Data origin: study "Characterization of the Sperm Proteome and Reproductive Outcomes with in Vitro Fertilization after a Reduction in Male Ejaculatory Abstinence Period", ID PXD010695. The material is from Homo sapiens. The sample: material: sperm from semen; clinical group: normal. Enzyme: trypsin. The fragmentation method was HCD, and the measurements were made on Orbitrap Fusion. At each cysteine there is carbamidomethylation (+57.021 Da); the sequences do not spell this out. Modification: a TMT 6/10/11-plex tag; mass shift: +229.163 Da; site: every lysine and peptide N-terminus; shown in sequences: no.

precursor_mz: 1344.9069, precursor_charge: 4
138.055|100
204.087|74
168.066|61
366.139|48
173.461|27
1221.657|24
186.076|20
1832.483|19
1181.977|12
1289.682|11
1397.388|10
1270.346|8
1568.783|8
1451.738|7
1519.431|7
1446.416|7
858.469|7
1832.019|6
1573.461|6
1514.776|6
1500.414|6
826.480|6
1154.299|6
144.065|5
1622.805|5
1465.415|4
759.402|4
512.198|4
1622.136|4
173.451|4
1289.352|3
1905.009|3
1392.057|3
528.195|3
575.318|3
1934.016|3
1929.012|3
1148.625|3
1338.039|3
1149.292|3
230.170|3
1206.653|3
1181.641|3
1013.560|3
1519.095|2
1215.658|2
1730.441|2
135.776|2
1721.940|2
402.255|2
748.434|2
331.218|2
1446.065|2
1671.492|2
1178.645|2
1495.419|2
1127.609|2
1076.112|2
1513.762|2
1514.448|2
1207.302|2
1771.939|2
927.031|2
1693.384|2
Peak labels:
| m/z | ion |
|---|---|
| 138.06 | ox HexNAc fragment |
| 204.09 | ox HexNAc |
| 168.07 | ox HexNAc-2H2O |
| 366.14 | ox HexHexNAc |
| 1221.66 | Y1+++ |
| 186.08 | ox HexNAc-H2O |
| 1289.68 | y13-H2O |
| 1397.39 | Y4+++ |
| 1270.35 | Y1+Fuc+++ |
| 858.47 | b6 |
| 826.48 | y8 |
| 144.07 | ox HexNAc fragment |
| 759.40 | b5 |
| 512.20 | ox HexHexNAcFuc |
| 1289.35 | Y2+++ |
| 1905.01 | Y1+Fuc++ |
| 528.20 | ox Hex2HexNAc |
| 575.32 | y11++ |
| 1338.04 | Y2+Fuc+++ |
| 230.17 | cleaved tag |
| 1206.65 | y12 |
| 1730.44 | Y0++ |
| 402.26 | b2 |
| 748.43 | b12++ |
| 331.22 | b1 |
| 927.03 | b15++ |
Match: TAGWNVPIGTLRPFLNWTGPPEPIEAAVAR carrying about 1915 Da of N-glycan of unsettled composition, taking the precursor as the M+2 isotope peak
Conf.: highly likely
Neutral mass: 5375.598 Da